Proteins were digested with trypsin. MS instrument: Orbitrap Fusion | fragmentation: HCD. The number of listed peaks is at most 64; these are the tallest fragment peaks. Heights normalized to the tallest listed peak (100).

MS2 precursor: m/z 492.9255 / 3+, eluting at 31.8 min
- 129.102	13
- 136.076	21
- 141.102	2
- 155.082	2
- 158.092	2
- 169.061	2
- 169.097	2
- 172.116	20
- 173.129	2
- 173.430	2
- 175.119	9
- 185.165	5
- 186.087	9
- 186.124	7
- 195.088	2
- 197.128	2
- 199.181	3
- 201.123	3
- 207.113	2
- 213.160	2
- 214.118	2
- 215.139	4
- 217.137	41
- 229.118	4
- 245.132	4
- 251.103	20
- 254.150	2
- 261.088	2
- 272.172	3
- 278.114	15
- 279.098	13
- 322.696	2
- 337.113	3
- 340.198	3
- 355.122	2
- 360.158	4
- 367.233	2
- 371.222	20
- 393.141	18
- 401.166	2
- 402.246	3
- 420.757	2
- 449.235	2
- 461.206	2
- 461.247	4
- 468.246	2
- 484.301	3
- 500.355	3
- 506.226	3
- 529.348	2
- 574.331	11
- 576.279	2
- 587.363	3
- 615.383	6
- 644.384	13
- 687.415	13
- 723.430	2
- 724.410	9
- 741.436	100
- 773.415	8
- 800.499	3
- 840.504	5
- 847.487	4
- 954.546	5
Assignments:
136.08 → immonium Y
155.08 → int. PG
158.09 → y1-NH3
175.12 → y1
186.12 → int. GK
197.13 → int. VP
201.12 → int. LD-CO
214.12 → int. NV
217.14 → a2
229.12 → int. LD
245.13 → b2
251.10 → int. DY-CO
254.15 → int. VPG
278.11 → int. YN
279.10 → int. DY
322.70 → y6 2+
340.20 → int. PGGK
360.16 → b3
371.22 → y7 2+
393.14 → int. DYN
402.25 → y3
420.76 → y8 2+
506.23 → int. LDYN
587.36 → y5
644.38 → y6
724.41 → y7-NH3
741.44 → y7
840.50 → y8
954.55 → y9
Matches: {"MLDYNVPGGKLNR": "99%"}
Modified residues: none
Molecular formula: C64H105N19O19S
Bond coverage: 9 of 12
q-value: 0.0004
Neutral mass: 1475.755 Da